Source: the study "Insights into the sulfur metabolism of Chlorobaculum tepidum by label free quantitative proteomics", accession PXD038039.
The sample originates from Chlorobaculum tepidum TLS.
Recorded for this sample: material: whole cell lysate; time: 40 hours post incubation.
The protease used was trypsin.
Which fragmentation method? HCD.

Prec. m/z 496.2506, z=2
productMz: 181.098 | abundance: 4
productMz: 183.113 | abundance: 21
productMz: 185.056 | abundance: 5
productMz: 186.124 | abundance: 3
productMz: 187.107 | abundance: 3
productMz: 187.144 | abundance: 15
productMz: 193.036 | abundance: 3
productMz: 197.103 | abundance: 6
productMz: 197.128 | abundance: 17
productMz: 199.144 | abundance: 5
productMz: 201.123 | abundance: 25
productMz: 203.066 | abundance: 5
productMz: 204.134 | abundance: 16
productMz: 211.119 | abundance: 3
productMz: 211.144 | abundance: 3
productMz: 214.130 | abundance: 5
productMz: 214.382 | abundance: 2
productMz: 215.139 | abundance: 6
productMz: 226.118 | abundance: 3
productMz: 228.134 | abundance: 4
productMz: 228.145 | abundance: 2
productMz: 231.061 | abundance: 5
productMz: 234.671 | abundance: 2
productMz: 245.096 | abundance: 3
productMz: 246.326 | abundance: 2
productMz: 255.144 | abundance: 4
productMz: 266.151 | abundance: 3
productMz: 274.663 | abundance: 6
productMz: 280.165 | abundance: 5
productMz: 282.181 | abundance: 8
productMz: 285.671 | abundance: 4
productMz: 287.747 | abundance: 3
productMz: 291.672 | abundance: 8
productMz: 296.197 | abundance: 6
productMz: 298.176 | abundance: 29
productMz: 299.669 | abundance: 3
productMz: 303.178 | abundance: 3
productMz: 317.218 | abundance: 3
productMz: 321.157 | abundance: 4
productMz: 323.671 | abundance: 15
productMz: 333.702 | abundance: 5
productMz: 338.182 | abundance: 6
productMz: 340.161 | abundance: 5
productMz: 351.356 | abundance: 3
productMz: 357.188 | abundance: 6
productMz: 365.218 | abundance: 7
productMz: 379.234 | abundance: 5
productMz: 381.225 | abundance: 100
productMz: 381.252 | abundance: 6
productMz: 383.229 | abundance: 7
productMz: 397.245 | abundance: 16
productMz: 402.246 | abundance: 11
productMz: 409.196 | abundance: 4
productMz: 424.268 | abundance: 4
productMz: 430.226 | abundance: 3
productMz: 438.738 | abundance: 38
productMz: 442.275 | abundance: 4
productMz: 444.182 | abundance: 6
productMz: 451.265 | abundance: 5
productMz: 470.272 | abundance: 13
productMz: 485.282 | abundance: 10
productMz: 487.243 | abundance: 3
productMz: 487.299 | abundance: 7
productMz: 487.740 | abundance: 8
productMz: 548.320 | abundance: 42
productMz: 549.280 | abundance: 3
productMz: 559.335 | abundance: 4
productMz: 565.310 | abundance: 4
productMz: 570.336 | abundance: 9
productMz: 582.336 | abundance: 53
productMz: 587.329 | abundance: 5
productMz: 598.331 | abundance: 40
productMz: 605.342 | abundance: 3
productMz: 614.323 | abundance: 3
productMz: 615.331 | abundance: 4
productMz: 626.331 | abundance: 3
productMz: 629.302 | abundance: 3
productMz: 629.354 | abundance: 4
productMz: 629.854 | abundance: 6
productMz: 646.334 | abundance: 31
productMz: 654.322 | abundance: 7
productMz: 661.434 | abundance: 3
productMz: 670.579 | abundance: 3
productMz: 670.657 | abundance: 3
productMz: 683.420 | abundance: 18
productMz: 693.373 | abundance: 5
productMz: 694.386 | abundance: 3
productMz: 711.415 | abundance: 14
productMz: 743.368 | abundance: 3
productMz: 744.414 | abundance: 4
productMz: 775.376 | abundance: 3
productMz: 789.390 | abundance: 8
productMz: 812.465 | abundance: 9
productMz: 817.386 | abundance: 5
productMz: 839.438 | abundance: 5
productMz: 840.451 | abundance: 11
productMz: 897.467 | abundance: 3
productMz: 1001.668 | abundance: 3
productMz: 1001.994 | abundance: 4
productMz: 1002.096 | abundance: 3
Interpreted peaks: 338.182 (y2); 451.265 (y3); 548.320 (y4); 274.663 (y4++); 381.225 (y6++); 438.738 (y7++); 231.061 (b2); 444.182 (b4); 654.322 (b6); 817.386 (b7); 409.196 (b7++); 321.157 (y2-NH3); 266.151 (y4-NH3++); 744.414 (y6-NH3); 430.226 (y7-NH3++); 203.066 (a2); 789.390 (a7); 487.243 (precursor-H2O++); 487.740 (precursor-NH3++); 424.268 (internal-GRPL)
Sequences that fit:
  DDGRPLYR (98%)
PTMs: none
Monoisotopic mass: 990.4883 Da
Explained intensity: 30%
From protein: Orotidine-5'-phosphate decarboxylase (pyrF, Q8KG39)
Residues: 161-168
Organism: Chlorobaculum tepidum